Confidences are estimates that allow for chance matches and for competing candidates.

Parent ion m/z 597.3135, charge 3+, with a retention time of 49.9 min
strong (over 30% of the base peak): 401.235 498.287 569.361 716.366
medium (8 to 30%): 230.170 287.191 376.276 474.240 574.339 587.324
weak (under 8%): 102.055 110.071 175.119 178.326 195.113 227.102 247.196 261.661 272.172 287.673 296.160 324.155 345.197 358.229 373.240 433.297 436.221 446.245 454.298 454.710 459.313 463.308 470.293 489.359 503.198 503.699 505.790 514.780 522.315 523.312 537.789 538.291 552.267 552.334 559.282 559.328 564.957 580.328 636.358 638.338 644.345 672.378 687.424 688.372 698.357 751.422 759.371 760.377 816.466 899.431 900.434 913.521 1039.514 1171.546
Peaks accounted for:
m/z 376.28: y1 +K[+229.1629]
m/z 523.31: y2 +M[+15.9949]
m/z 638.34: y3 +D
m/z 751.42: y4 +I
m/z 537.79: y7^2 +PPE
m/z 345.20: b1 +[+229.1629]-D
m/z 474.24: b2 +Q[+0.9840]
m/z 587.32: b3 +L
m/z 716.37: b4 +E
m/z 1039.51: b7 +PPE
m/z 459.31: y2-CH4SO
m/z 574.34: y3-CH4SO
m/z 687.42: y4-CH4SO
m/z 816.47: y5-CH4SO
m/z 913.52: y6-CH4SO
m/z 505.79: y7-CH4SO^2
m/z 698.36: b4-H2O
m/z 446.25: a2
m/z 559.33: a3
m/z 688.37: a4
m/z 324.16: internal EPP
m/z 552.27: internal PPEID
m/z 102.06: immonium E
m/z 230.17: intact tag
m/z 538.29: y7^2+i
Likeliest peptide: [+229.1629]-DQ[+0.9840]LEPPEIDM[+15.9949]K[+229.1629]
Match probability: 0.99
Modified residues: a TMT 6/10/11-plex tag on the N-terminus, deamidation on Q2, oxidation on M10 and a TMT 6/10/11-plex tag on K11 | Precursor error: -1.9 ppm | Protein match: Titin (Ttn, A2ASS6) | Position in protein: 28258-28268 | Neutral mass: 1788.919 Da | Residues whose order the peaks leave open: P5-E7

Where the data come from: Species sampled: Mus musculus. Digestion protease: trypsin. Acquisition was done on Orbitrap Fusion Lumos.